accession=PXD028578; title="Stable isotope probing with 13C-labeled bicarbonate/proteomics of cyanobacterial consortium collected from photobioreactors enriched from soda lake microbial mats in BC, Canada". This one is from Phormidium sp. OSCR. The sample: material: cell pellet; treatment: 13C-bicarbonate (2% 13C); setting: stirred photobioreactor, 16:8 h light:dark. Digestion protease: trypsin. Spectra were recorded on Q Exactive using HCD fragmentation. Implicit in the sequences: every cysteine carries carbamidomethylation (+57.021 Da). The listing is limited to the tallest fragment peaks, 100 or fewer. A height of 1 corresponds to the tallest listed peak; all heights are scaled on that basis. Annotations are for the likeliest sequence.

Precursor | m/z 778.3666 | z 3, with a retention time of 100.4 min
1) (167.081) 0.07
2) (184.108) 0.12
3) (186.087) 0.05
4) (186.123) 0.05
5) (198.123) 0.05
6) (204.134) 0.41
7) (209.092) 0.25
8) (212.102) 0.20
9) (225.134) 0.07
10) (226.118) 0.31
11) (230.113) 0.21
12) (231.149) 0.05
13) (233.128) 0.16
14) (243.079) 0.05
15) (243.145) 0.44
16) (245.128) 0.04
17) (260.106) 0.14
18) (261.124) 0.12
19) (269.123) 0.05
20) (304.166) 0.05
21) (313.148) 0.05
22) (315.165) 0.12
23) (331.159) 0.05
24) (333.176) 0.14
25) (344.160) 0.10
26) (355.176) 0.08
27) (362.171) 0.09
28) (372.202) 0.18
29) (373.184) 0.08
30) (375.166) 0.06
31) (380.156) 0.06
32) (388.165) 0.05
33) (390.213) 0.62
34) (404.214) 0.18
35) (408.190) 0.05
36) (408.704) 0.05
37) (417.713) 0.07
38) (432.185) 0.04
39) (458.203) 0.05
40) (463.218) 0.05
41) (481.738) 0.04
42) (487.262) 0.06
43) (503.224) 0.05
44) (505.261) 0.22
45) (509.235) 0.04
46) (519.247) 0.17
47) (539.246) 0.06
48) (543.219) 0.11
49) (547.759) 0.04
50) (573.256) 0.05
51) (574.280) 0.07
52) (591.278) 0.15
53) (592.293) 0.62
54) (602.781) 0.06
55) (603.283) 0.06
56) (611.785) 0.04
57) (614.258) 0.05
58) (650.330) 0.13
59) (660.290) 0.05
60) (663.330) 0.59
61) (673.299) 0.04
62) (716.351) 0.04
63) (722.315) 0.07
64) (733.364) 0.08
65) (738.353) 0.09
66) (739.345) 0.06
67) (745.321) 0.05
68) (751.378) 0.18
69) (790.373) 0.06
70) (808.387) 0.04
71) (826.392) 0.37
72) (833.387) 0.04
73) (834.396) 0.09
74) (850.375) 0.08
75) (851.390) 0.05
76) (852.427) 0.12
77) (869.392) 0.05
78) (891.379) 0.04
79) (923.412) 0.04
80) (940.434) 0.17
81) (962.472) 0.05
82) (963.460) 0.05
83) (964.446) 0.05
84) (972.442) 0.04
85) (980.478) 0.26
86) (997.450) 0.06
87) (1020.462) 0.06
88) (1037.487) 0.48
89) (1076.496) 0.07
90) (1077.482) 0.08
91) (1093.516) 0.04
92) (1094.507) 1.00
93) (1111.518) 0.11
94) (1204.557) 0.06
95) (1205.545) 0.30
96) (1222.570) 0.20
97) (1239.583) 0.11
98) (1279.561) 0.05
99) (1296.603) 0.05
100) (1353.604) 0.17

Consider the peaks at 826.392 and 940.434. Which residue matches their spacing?
The two peaks differ by 114.042; this matches asparagine (N), residue mass 114.043.

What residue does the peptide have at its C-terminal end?
That is lysine (K).

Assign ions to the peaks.
204.134 → y2 +GK
333.176 → y3 +E
404.214 → y4 +A
505.261 → y5 +T
592.293 → y6 +S
663.330 → y7 +A
826.392 → y8 +Y
940.434 → y9 +N
1037.487 → y10 +P
519.247 → y10++
1094.507 → y11 +G
547.759 → y11++
1222.570 → y12 +Q
611.785 → y12++
1353.604 → y13 +M
972.442 → y18++
243.145 → b2 +NK
390.213 → b3 +F
487.262 → b4 +P
650.330 → b5 +Y
751.378 → b6 +T
852.427 → b7 +T
980.478 → b8 +Q
1111.518 → b9 +M
1239.583 → b10 +Q
1296.603 → b11 +G
186.123 → y2-H2O
315.165 → y3-H2O
574.280 → y6-H2O
808.387 → y8-H2O
923.412 → y9-NH3
1020.462 → y10-NH3
1076.496 → y11-H2O
1077.482 → y11-NH3
539.246 → y11-NH3++
1204.557 → y12-H2O
1205.545 → y12-NH3
602.781 → y12-H2O++
833.387 → y16-H2O++
225.134 → b2-H2O
226.118 → b2-NH3
372.202 → b3-H2O
373.184 → b3-NH3
733.364 → b6-H2O
417.713 → b7-H2O++
962.472 → b8-H2O
963.460 → b8-NH3
481.738 → b8-H2O++
1093.516 → b9-H2O
184.108 → internal PN-CO
186.087 → internal QG
212.102 → internal PN
230.113 → internal TQ
233.128 → internal PY-CO
245.128 → internal FP
260.106 → internal QM
261.124 → internal PY
269.123 → internal GPN
313.148 → internal TTQ-H2O
331.159 → internal TTQ
344.160 → internal PYT-H2O
362.171 → internal PYT
375.166 → internal PNY
388.165 → internal QMQ
408.190 → internal FPY
432.185 → internal GPNY
463.218 → internal PYTT
509.235 → internal FPYT
591.278 → internal PYTTQ
722.315 → internal PYTTQM
603.283 → y12-H2O++ 13C

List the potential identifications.
1. NKFPYTTQMQGPNYASTAEGK (prob. 99%)

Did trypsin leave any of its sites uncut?
1 (after K2).

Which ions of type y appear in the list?
y2, y3, y4, y5, y6, y7, y8, y9, y10, y11, y12, y13 and y18.

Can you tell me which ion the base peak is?
m/z 1094.507 represents y11, namely the last 11 residues (GPNYASTAEGK), charge 1+.

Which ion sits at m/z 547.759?
m/z 547.759 = y11++; the last 11 residues (GPNYASTAEGK), charge 2+.